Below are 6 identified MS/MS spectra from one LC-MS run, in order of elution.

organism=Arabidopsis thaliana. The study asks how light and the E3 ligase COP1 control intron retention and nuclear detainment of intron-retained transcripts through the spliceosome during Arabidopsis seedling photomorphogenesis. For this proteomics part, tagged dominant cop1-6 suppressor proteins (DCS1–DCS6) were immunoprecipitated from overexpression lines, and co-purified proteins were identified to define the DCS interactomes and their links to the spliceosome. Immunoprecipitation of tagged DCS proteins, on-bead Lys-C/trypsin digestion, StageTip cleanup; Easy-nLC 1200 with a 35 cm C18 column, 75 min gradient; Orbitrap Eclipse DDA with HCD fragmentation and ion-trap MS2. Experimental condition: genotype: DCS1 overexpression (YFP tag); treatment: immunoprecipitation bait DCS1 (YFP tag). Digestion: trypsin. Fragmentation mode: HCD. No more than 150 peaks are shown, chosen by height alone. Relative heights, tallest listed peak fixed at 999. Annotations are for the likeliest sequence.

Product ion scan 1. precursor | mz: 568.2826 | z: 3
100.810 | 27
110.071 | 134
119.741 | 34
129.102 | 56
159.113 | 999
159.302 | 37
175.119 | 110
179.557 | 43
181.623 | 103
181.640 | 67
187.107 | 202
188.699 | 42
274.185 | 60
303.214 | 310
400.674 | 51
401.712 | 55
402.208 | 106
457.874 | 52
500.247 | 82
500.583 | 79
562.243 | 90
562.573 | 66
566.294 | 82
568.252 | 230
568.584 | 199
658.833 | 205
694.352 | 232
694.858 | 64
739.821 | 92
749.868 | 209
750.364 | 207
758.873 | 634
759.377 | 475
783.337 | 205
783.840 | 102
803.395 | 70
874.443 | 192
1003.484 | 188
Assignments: 175.119 (y1 +R) | 303.214 (y2 +K) | 803.395 (y6) | 402.208 (y6²⁺) | 874.443 (y7 +A) | 1003.484 (y8 +E) | 566.294 (y9²⁺ +K) | 658.833 (y11²⁺ +AN) | 694.352 (y12²⁺ +A) | 758.873 (y13²⁺ +E) | 187.107 (b2 +SV) | 749.868 (y13-H2O²⁺) | 159.113 (a2) | 694.858 (y12²⁺ M+1) | 750.364 (y13-H2O²⁺ M+1) | 759.377 (y13²⁺ M+1)
Best hit: SVEAANKEAQEQDKR (99%)
Intensity explained: 69%; Backbone bonds with an ion: 9 of 14

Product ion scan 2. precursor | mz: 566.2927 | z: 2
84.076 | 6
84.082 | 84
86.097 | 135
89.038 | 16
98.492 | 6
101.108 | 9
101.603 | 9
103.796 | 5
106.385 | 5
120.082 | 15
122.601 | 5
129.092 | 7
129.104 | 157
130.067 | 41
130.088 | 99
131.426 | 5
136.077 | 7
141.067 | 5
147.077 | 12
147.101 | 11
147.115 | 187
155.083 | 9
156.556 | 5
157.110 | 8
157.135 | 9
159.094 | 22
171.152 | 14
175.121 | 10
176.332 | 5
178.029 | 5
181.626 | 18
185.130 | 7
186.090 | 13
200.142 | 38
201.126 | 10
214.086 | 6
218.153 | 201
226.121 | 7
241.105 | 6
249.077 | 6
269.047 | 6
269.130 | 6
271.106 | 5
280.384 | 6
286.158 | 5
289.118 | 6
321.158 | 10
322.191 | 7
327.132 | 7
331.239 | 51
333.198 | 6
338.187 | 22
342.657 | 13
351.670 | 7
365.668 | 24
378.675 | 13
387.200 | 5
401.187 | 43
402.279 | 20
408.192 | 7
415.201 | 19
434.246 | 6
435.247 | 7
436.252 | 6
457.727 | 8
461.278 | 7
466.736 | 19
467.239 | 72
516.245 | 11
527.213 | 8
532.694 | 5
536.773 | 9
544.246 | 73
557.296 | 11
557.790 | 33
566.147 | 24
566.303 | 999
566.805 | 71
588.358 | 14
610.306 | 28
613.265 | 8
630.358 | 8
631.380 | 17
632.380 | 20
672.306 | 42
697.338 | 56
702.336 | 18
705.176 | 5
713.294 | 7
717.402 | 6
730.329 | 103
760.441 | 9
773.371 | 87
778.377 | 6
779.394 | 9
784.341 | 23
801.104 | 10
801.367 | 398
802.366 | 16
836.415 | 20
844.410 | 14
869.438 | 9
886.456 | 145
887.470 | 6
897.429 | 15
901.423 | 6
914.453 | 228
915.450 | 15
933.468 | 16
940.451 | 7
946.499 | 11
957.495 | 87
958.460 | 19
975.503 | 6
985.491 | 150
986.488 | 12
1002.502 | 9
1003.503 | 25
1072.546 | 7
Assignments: 147.115 (y1 +K) | 218.153 (y2 +A) | 331.239 (y3 +L) | 402.279 (y4 +A) | 588.358 (y5 +W) | 717.402 (y6 +E) | 975.503 (y8 +EE) | 286.158 (b2 +RE) | 415.201 (b3 +E) | 544.246 (b4 +E) | 730.329 (b5 +W) | 365.668 (b5²⁺) | 801.367 (b6 +A) | 401.187 (b6²⁺) | 914.453 (b7 +L) | 457.727 (b7²⁺) | 985.491 (b8 +A) | 129.104 (y1-H2O) | 130.088 (y1-NH3) | 200.142 (y2-H2O) | 201.126 (y2-NH3) | 958.460 (y8-NH3) | 269.130 (b2-NH3) | 527.213 (b4-NH3) | 784.341 (b6-NH3) | 897.429 (b7-NH3) | 702.336 (a5) | 773.371 (a6) | 886.456 (a7) | 957.495 (a8) | 557.296 (prec-H2O²⁺) | 557.790 (prec-NH3²⁺) | 566.303 (prec²⁺) | 157.135 (int AL-CO) | 185.130 (int AL) | 84.082 (immonium K-NH3) | 86.097 (immonium L/I) | 101.108 (immonium K) | 159.094 (immonium W) | 566.805 (prec²⁺ M+1) | 802.366 (b6 M+1) | 915.450 (b7 M+1) | 986.488 (b8 M+1)
Best hit: REEEWALAK (99%)
Intensity explained: 80%; Backbone bonds with an ion: 8 of 8; Taxon: Arabidopsis thaliana

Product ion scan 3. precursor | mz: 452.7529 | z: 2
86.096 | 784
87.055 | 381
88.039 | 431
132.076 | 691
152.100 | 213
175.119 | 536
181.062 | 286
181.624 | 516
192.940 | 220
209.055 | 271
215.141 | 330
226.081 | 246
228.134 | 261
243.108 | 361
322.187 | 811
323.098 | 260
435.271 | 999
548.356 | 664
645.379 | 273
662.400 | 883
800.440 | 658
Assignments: 175.119 (y1 +R) | 322.187 (y2 +F) | 435.271 (y3 +L) | 548.356 (y4 +I) | 662.400 (y5 +N) | 243.108 (b2 +NQ) | 226.081 (b2-NH3) | 87.055 (a1) | 228.134 (int NI) | 86.096 (immonium L/I)
Best hit: NQNILFR (99%)
Intensity explained: 59%; Backbone bonds with an ion: 5 of 6

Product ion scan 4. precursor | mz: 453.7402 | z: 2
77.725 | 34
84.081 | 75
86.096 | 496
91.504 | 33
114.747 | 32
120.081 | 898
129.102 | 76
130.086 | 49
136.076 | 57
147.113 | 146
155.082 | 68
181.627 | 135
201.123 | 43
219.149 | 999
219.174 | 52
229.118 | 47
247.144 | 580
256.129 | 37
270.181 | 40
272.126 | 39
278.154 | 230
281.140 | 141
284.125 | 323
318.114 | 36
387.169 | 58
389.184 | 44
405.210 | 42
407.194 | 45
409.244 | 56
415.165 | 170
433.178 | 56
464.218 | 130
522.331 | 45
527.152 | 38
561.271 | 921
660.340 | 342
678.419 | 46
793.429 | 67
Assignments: 147.113 (y1 +K) | 278.154 (y2 +M) | 407.194 (y3 +E) | 464.218 (y4 +G) | 561.271 (y5 +P) | 281.140 (y5²⁺) | 660.340 (y6 +V) | 247.144 (b2 +FV) | 129.102 (y1-H2O) | 130.086 (y1-NH3) | 389.184 (y3-H2O) | 219.149 (a2) | 155.082 (int PG) | 284.125 (int PGE) | 318.114 (int GEM) | 415.165 (int PGEM) | 84.081 (immonium K-NH3) | 120.081 (immonium F)
Best hit: FVVPGEMK (99%)
Intensity explained: 78%; Backbone bonds with an ion: 6 of 7

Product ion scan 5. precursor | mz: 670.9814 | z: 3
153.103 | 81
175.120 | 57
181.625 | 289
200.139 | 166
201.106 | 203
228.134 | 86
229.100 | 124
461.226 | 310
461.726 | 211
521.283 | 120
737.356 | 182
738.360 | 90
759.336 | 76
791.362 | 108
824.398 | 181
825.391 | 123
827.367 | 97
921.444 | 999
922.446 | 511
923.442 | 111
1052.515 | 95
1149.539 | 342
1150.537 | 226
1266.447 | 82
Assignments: 175.120 (y1 +R) | 521.283 (y4 +QAF) | 737.356 (y6 +SE) | 824.398 (y7 +S) | 921.444 (y8 +P) | 461.226 (y8²⁺) | 1149.539 (y10 +PM) | 228.134 (b2 +NL) | 791.362 (b7) | 200.139 (a2) | 201.106 (int PM-CO) | 229.100 (int PM) | 461.726 (y8²⁺ M+1) | 738.360 (y6 M+1) | 922.446 (y8 M+1) | 923.442 (y8 M+2) | 1150.537 (y10 M+1)
Best hit: NLQTYNGAPMPSSEQAFR (90%)
Intensity explained: 83%; Backbone bonds with an ion: 8 of 17

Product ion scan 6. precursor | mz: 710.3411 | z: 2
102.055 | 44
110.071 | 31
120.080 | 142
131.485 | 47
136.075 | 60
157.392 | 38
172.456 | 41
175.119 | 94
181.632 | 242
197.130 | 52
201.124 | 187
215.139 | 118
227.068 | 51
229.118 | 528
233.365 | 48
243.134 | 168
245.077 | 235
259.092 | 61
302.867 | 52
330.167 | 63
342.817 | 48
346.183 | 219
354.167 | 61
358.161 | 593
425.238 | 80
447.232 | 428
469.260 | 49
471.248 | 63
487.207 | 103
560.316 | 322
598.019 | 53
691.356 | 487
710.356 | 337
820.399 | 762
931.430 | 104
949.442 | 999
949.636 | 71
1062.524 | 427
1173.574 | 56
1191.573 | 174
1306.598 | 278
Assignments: 175.119 (y1 +R) | 346.183 (y3 +GN) | 447.232 (y4 +T) | 560.316 (y5 +L) | 691.356 (y6 +M) | 820.399 (y7 +E) | 949.442 (y8 +E) | 1062.524 (y9 +L) | 1191.573 (y10 +E) | 1306.598 (y11 +D) | 229.118 (b2 +ID) | 358.161 (b3 +E) | 471.248 (b4 +L) | 931.430 (y8-H2O) | 201.124 (a2) | 330.167 (a3) | 197.130 (int LT-H2O) | 215.139 (int LT) | 227.068 (int DE-H2O) | 243.134 (int EL) | 245.077 (int DE) | 259.092 (int EE) | 487.207 (int DELE) | 102.055 (immonium E)
Best hit: IDELEEMLTGNR (99%)
Intensity explained: 82%; Backbone bonds with an ion: 10 of 11